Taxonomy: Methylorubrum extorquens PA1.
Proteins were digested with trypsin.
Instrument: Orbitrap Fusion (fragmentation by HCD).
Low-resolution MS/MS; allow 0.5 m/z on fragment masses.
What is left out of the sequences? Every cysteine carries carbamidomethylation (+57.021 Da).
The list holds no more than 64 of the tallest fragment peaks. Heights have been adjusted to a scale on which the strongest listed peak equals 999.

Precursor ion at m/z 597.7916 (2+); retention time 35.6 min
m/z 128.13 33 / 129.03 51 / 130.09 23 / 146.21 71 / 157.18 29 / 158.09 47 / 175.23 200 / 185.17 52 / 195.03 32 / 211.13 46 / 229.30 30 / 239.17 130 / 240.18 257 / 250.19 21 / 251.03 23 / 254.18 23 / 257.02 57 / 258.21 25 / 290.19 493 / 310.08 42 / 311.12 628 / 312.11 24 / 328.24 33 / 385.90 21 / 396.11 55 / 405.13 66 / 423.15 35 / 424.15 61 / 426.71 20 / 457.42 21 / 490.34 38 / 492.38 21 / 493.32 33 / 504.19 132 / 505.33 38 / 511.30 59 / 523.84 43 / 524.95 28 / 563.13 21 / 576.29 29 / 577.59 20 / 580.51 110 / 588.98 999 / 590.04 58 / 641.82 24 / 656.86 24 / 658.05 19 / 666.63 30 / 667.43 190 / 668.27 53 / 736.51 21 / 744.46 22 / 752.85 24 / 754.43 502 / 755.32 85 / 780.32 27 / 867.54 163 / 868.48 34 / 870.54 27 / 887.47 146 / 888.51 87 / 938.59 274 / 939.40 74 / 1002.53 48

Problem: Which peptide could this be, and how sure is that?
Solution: QQALSYVDDR - firm

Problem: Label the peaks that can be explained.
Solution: 588.98 (precursor-H2O 2+) | 311.12 (b3-NH3) | 754.43 (y6) | 290.19 (y2) | 938.59 (y8) | 240.18 (b2-NH3) | 175.23 (y1) | 667.43 (y5) | 867.54 (y7) | 887.47 (b8-H2O) | 504.19 (y4) | 239.17 (b2-H2O) | 755.32 (y6 isotope) | 939.40 (y8 isotope) | 405.13 (y3) | 511.30 (b5-NH3) | 668.27 (y5 isotope) | 1002.53 (b9-H2O) | 505.33 (y4 isotope) | 868.48 (y7 isotope) | 328.24 (b3) | 229.30 (a2) | 157.18 (y1-H2O)

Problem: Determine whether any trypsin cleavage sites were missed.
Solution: No.

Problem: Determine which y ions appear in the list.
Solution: y1, y2, y3, y4, y5, y6, y7 and y8.